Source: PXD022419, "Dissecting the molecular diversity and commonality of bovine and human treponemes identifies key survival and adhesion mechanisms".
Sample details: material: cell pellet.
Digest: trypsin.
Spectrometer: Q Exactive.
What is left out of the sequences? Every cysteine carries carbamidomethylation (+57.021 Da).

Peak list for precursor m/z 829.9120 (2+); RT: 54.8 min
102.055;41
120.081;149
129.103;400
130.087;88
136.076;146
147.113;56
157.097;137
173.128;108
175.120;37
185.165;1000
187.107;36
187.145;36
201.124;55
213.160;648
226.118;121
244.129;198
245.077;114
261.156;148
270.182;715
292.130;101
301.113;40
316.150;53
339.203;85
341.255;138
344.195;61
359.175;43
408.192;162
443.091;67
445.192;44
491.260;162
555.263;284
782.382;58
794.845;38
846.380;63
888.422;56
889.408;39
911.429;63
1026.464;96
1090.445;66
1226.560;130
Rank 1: IVGVSLDEYQFM[+15.9949]NK
Confidence: confident
Formula: C74H115N17O24S
Calculated monoisotopic mass: 1657.8022 Da
Precursor error: +4.4 ppm
Explained intensity: 85%
Bond coverage: 8 of 13
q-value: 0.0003
Residues whose order the peaks leave open: I1-V2, V4-L6, D7-E8, Y9-Q10
Explained peaks: 102.055 [imm(E)] | 120.081 [imm(F)] | 129.103 [y1-18] | 130.087 [y1-17] | 136.076 [imm(Y)] | 147.113 [y1] | 157.097 [internal VG] | 173.128 [internal SL-28] | 185.165 [a2] | 187.107 [internal VS] | 201.124 [internal SL] | 213.160 [b2] | 244.129 [y2-17] | 245.077 [internal DE] | 261.156 [y2] | 270.182 [b3] | 292.130 [internal YQ] | 316.150 [internal SLD] | 344.195 [y3-64] | 408.192 [y3] | 445.192 [internal SLDE] | 491.260 [y4-64] | 555.263 [y4] | 782.382 [y6-64] | 846.380 [y6] | 911.429 [y7-64] | 1090.445 [y8]